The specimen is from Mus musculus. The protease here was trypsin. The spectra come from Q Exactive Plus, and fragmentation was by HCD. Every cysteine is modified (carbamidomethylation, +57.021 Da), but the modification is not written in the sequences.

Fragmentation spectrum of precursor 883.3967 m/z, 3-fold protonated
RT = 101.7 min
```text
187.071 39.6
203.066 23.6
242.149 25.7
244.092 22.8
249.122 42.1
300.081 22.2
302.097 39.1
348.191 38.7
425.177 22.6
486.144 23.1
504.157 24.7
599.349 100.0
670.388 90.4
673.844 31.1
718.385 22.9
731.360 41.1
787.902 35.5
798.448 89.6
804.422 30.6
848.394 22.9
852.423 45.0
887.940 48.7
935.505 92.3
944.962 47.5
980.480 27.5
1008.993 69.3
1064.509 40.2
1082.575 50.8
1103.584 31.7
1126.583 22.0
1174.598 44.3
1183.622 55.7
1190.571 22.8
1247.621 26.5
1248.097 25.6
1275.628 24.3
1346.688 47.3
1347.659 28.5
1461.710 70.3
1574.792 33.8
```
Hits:
#1 AN[+0.9840]DSDQGANAEIDYTFHQAPEVVR [95%]
Elemental formula: C112H166N32O43
Calculated mass: 2647.1787 Da
Backbone bonds with an ion: 17 of 23
Source protein: Protocadherin 1 (Pcdh1, F7BJK1)
Observed mass: 2647.168 Da
Peak labels:
187.071: b2
203.066: internal DS
244.092: internal DQ
249.122: internal TF
302.097: b3
486.144: b5-H2O
504.157: b5
599.349: y5
670.388: y6
673.844: y11++
731.360: y12++
787.902: y13++
798.448: y7
852.423: y14++
887.940: y15++
935.505: y8
944.962: y16++
980.480: y17++
1008.993: y18++
1064.509: y19-NH3++
1082.575: y9
1183.622: y10
1346.688: y11
1461.710: y12
1574.792: y13